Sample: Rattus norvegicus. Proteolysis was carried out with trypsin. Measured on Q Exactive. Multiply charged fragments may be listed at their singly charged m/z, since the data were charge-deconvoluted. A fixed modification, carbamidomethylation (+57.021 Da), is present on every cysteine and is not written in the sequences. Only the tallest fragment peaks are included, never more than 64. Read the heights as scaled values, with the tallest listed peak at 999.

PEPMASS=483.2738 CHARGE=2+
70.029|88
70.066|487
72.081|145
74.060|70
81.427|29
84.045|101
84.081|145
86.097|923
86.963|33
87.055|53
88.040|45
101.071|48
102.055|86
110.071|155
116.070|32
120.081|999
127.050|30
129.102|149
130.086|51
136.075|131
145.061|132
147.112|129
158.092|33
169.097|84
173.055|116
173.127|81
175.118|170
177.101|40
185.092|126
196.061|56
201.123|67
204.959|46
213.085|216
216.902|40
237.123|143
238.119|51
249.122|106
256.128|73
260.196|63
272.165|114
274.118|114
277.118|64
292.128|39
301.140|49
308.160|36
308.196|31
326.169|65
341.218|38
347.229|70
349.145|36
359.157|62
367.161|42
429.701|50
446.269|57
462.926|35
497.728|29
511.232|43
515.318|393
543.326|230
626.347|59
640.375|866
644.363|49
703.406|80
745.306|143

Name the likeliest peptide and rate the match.
#1 DPLPPIASR, probability 0.98

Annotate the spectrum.
175.12  y1
446.27  y4
543.33  y5
272.17  y5 2+
640.38  y6
213.09  b2
326.17  b3
158.09  y1-NH3
308.16  b3-H2O
88.04  a1
185.09  a2
308.20  internal-PLP
70.07  imm. P
86.10  imm. L/I

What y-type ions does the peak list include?
y1, y4, y5 and y6.

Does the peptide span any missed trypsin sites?
Zero missed sites.

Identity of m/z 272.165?
The signal at m/z 272.165 corresponds to y5 2+, namely the last 5 residues (PIASR), charge 2+.